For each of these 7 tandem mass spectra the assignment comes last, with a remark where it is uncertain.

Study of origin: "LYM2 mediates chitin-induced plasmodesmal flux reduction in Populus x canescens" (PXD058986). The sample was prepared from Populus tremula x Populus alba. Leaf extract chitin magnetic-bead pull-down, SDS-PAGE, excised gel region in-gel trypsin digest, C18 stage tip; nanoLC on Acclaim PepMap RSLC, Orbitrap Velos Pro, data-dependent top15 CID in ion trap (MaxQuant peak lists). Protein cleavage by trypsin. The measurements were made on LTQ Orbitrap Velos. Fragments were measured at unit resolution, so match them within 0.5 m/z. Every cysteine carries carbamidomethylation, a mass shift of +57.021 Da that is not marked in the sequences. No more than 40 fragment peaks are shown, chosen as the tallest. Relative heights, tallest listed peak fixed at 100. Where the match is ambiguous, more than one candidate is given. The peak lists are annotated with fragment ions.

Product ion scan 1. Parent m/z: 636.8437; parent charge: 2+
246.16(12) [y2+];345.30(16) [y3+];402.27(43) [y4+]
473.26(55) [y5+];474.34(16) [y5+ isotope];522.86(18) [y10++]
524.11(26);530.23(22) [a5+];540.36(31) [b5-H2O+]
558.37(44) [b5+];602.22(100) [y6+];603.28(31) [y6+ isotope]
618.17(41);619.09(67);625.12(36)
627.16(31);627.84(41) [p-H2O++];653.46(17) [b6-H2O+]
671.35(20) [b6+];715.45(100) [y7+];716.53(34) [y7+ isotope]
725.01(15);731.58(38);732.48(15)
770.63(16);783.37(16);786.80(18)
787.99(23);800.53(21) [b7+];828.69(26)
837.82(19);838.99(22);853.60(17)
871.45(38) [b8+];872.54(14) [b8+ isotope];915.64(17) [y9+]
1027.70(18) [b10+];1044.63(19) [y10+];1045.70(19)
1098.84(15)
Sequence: LDESLLEAGVAR - 99%
Precursor error: +0.6 ppm
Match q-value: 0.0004

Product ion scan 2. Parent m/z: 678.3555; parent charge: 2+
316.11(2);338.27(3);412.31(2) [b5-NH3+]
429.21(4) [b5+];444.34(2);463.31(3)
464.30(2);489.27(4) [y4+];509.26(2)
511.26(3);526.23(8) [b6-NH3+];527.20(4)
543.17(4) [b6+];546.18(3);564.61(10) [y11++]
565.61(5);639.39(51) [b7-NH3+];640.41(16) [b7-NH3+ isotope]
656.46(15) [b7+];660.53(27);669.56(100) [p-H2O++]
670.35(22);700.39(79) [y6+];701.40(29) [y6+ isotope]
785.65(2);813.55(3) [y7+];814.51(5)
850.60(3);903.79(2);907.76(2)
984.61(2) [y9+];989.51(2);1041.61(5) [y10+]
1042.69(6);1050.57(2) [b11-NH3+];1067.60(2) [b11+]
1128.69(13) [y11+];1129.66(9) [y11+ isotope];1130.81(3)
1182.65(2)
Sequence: QVSGGNIPNSLNR - 99%
Precursor error: +0.8 ppm
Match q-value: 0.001

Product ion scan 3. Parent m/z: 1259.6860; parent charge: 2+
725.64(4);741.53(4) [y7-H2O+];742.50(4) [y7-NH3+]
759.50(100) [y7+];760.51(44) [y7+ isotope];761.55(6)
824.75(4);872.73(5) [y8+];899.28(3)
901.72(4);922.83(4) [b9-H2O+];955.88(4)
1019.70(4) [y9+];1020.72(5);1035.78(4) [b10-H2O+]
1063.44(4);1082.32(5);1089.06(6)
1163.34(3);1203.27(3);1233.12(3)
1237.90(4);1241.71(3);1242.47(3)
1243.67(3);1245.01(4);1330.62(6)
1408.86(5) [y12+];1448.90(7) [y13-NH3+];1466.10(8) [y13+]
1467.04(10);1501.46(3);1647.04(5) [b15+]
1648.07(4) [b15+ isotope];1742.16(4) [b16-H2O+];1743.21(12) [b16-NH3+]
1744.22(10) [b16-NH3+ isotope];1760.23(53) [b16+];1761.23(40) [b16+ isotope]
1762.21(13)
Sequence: TVVDIIGELLGFNQFIPPFATAR - 60%

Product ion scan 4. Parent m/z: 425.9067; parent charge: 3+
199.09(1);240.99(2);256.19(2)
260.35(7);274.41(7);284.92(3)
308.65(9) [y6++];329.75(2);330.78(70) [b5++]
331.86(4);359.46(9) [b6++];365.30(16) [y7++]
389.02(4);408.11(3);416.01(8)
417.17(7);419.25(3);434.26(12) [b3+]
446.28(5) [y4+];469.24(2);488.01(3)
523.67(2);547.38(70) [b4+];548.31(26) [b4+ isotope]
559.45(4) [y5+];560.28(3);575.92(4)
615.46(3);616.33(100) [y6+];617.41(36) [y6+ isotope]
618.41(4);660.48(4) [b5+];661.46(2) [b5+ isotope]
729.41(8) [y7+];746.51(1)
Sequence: RYNIIGLDPSK - 99%
Precursor error: -0.0 ppm
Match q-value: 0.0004

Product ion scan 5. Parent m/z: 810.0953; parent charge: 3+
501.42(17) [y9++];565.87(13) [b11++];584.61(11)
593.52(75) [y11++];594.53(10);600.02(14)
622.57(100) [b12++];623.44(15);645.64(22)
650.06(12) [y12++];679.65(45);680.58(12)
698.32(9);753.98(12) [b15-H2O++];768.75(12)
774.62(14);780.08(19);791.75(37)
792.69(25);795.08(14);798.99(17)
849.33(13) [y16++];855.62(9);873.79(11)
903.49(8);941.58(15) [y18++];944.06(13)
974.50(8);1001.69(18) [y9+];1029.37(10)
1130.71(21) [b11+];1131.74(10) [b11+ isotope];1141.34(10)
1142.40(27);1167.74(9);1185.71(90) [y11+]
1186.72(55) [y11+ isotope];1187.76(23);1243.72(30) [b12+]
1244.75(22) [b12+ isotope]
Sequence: VGINYGQLGNNLPSPSESVELLK - 90%
Precursor error: -0.2 ppm
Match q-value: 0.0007

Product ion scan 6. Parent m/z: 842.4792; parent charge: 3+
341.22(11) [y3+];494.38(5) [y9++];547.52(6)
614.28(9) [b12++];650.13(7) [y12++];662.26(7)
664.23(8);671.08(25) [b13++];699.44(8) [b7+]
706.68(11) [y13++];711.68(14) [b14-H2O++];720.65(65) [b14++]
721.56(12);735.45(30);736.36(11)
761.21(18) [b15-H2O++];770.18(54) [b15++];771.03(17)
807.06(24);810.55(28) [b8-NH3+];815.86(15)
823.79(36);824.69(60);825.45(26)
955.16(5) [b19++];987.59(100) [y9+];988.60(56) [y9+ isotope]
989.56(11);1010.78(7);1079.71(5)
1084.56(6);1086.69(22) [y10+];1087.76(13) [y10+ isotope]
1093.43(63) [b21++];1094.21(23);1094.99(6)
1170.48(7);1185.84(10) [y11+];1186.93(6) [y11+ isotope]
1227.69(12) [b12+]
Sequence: SAINSLLKDDGILVVPTTAYLPPK - 90%
Precursor error: +0.2 ppm
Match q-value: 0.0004

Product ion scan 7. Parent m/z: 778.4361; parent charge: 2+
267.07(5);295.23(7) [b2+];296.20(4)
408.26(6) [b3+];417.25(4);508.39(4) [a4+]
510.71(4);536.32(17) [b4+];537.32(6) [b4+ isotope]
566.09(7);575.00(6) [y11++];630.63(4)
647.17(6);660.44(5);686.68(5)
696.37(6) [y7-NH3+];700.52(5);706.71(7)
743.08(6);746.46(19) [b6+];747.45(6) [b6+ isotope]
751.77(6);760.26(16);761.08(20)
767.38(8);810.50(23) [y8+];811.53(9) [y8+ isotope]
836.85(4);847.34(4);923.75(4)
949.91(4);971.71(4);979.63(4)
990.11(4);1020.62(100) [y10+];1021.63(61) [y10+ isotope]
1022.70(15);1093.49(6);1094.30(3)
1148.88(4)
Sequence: FFLQPLPPAEAAVR - 90%
Precursor error: +1.2 ppm
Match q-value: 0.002